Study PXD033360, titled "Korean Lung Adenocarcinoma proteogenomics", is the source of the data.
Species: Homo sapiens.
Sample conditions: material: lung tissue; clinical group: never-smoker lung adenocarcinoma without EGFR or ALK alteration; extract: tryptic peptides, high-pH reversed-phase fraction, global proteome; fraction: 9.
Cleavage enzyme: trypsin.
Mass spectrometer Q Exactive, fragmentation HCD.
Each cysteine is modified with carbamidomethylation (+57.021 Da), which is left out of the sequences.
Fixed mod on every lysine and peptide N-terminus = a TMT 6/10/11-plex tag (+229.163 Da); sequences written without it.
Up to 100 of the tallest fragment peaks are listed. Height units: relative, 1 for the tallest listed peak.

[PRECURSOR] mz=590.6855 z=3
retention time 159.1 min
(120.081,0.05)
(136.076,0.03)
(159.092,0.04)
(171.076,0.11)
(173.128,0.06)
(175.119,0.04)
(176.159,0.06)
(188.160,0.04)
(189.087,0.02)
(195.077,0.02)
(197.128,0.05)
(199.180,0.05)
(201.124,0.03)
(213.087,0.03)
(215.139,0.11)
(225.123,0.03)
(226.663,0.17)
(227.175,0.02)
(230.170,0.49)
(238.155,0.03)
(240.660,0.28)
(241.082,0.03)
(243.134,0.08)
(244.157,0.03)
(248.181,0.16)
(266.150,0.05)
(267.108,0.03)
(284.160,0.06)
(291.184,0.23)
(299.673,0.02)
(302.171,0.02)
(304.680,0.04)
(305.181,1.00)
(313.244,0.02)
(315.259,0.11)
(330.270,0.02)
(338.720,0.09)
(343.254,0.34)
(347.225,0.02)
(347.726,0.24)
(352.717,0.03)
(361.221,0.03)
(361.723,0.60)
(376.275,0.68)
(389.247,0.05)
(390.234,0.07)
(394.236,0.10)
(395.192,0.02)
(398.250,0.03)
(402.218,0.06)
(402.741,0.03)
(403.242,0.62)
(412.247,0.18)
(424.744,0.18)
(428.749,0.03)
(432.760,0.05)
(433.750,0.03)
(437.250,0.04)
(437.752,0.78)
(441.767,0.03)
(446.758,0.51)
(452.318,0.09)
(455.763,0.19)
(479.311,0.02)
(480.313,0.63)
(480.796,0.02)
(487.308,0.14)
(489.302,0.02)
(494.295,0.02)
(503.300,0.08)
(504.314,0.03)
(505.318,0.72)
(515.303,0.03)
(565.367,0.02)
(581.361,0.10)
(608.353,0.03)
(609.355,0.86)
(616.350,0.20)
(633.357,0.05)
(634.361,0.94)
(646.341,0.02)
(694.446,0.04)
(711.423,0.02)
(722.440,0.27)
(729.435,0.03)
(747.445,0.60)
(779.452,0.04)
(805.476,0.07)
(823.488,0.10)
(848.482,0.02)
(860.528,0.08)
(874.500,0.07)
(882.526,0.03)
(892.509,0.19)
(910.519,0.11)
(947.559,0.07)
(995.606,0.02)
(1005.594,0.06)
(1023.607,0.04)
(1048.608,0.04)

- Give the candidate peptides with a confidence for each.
  LHELTSLLEEK
Chance of being right: 99%

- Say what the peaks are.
  171.076 -> TS-H2O internal, 173.128 -> SL-CO internal, 189.087 -> TS internal, 197.128 -> LT-H2O internal, 199.180 -> LL-CO internal, 201.124 -> SL internal, 215.139 -> LT internal, 225.123 -> EL-H2O internal, 227.175 -> LL internal, 230.170 -> whole tag, 240.660 -> b2++, 243.134 -> EL internal, 244.157 -> y2-H2O++, 267.108 -> HE internal, 284.160 -> LTS-H2O internal, 302.171 -> LTS internal, 305.181 -> b3++, 315.259 -> a1+, 343.254 -> b1+, 352.717 -> b4-H2O++, 361.723 -> b4++, 376.275 -> y1+, 403.242 -> b5-H2O++, 412.247 -> b5++, 446.758 -> b6-H2O++, 452.318 -> a2+, 455.763 -> b6++, 480.313 -> b2+, 487.308 -> y2-H2O+, 503.300 -> b7-H2O++, 505.318 -> y2+, 609.355 -> b3+, 616.350 -> y3-H2O+, 634.361 -> y3+, 694.446 -> a4+, 722.440 -> b4+, 729.435 -> y4-H2O+, 747.445 -> y4+, 805.476 -> b5-H2O+, 823.488 -> b5+, 860.528 -> y5+, 882.526 -> a6+, 892.509 -> b6-H2O+, 910.519 -> b6+, 947.559 -> y6+, 995.606 -> a7+, 1005.594 -> b7-H2O+, 1023.607 -> b7+, 1048.608 -> y7+

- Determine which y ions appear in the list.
  y1, y2, y3, y4, y5, y6 and y7.